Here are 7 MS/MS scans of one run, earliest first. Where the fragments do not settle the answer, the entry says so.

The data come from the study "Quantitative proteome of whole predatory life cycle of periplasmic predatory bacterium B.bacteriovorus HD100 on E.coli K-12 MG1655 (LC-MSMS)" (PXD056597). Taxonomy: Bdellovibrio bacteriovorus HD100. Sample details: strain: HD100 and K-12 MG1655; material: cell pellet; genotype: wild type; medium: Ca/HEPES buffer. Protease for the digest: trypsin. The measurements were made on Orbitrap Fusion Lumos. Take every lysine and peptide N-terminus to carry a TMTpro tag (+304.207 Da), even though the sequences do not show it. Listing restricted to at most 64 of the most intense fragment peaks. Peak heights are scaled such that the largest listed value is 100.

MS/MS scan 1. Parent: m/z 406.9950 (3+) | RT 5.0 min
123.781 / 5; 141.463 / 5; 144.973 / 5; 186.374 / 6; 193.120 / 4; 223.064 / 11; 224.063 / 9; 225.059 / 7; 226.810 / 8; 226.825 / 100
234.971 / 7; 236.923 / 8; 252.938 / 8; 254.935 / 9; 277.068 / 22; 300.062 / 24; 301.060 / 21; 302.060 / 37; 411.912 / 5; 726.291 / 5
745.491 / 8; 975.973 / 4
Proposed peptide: no confident match
Precursor neutral mass: 1217.963 Da

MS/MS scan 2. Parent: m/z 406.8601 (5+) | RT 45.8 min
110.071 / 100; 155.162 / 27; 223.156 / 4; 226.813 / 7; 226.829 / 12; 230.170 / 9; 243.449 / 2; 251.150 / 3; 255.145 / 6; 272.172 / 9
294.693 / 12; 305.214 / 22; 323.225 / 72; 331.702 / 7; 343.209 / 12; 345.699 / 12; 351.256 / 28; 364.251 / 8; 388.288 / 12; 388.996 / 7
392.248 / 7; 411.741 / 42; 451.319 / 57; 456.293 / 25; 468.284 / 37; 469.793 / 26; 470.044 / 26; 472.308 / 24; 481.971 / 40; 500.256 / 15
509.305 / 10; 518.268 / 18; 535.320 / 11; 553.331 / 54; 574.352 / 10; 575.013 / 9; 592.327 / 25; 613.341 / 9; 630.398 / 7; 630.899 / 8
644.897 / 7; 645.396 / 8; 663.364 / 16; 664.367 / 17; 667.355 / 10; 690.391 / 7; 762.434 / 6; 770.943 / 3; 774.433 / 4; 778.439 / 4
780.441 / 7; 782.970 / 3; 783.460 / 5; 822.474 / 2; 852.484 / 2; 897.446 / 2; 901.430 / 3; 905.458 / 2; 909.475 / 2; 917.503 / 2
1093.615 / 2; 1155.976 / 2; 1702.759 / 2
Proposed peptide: no reliable match
Precursor neutral mass: 2029.264 Da

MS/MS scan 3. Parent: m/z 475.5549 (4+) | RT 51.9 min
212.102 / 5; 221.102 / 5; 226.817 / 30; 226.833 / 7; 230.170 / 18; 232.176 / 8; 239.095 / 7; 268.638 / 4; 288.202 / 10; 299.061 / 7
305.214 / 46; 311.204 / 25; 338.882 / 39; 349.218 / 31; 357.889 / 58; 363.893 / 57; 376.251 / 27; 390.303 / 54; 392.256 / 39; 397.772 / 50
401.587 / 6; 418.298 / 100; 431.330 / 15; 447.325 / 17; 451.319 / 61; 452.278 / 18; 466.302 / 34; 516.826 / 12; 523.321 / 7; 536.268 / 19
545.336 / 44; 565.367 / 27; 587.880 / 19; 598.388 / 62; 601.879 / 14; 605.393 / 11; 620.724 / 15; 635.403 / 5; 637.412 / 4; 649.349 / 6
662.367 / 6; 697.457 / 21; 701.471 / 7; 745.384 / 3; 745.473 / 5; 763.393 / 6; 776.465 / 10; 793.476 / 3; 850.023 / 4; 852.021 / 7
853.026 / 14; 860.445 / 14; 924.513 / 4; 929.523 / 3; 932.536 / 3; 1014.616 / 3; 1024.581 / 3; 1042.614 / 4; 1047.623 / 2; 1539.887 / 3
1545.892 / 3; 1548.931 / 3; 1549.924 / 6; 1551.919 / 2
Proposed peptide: GKHTGIVFK (95%)
Calculated mass: 1898.1923 Da
Protein's organism: Bdellovibrio bacteriovorus
Precursor neutral mass: 1898.190 Da
Order not shown by the fragments: G1-K2
Annotated peaks: 305.214 intact tag, 311.204 b3^3+, 363.893 b5^3+, 397.772 b2^2+, 401.587 b6^3+, 451.319 y1, 466.302 b3^2+, 516.826 b4^2+, 545.336 b5^2+, 598.388 y2, 601.879 b6^2+, 697.457 y3

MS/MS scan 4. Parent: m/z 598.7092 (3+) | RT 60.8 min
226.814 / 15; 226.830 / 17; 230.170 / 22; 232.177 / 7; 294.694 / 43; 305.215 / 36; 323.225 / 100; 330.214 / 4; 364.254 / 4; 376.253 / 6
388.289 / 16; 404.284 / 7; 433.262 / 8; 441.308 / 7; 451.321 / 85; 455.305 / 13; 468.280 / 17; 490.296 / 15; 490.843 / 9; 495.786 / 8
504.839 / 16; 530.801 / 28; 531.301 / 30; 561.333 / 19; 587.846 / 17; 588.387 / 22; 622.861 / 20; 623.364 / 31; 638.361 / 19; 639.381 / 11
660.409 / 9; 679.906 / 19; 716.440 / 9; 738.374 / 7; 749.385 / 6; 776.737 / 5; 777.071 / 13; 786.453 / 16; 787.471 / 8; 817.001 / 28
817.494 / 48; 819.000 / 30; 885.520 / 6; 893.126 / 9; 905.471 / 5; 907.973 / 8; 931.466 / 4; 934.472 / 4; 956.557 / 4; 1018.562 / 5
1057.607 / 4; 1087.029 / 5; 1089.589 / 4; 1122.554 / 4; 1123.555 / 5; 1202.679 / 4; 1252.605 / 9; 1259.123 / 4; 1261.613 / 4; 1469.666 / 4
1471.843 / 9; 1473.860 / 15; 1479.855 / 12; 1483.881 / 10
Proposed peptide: KTAVFMGK (95%)
Calculated mass: 1793.1055 Da
Protein's organism: Bdellovibrio bacteriovorus
Precursor neutral mass: 1793.106 Da
Order not shown by the fragments: M6-G7
Annotated peaks: 305.215 intact tag, 451.321 y1, 455.305 b3^2+, 504.839 b4^2+, 639.381 y3, 786.453 y4, 885.520 y5, 956.557 y6, 1057.607 y7

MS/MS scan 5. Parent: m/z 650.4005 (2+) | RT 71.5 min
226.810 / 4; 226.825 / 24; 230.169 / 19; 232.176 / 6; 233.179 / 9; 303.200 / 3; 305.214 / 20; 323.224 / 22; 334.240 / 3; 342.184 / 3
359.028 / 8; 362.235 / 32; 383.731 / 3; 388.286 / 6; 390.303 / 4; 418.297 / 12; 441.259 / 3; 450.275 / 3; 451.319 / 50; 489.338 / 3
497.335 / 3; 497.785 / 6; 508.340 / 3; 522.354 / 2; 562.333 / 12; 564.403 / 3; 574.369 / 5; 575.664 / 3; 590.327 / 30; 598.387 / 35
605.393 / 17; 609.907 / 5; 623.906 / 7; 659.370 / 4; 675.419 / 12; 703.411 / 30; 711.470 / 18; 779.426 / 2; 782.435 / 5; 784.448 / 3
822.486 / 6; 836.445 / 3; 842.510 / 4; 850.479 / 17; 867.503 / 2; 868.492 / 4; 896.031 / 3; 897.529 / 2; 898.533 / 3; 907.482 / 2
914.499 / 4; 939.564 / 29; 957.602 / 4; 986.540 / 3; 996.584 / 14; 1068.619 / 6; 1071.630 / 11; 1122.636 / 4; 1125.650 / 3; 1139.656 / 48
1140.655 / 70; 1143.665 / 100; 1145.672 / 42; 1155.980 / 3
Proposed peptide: none found
Precursor neutral mass: 1298.786 Da

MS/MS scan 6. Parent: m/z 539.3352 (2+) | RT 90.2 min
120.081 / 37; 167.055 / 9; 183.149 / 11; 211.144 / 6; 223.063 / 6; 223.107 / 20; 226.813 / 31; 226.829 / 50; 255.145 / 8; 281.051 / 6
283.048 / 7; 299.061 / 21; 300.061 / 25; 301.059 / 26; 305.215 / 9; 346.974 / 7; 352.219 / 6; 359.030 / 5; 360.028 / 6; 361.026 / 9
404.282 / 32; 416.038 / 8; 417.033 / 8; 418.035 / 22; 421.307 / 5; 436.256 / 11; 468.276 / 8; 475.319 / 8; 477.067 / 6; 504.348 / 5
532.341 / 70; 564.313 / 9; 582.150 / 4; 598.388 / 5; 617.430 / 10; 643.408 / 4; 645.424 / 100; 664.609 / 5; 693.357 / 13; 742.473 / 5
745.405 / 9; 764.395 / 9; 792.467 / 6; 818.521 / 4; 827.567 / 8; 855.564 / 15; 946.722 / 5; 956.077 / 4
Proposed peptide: VQLPLFG (55%)
Precursor neutral mass: 1076.656 Da
Annotated peaks: 120.081 imm F, 183.149 int(LP-28), 211.144 int(LP), 223.107 y2, 305.215 intact tag, 404.282 b1, 504.348 a2, 532.341 b2, 617.430 a3, 645.424 b3, 742.473 b4, 827.567 a5, 855.564 b5

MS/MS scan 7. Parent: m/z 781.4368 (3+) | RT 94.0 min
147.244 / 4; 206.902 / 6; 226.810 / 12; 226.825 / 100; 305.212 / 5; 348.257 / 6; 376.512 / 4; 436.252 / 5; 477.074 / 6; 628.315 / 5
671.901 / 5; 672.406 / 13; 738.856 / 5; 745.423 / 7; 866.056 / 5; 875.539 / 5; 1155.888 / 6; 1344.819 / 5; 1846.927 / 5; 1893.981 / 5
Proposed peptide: no peptide assigned
Precursor neutral mass: 2341.289 Da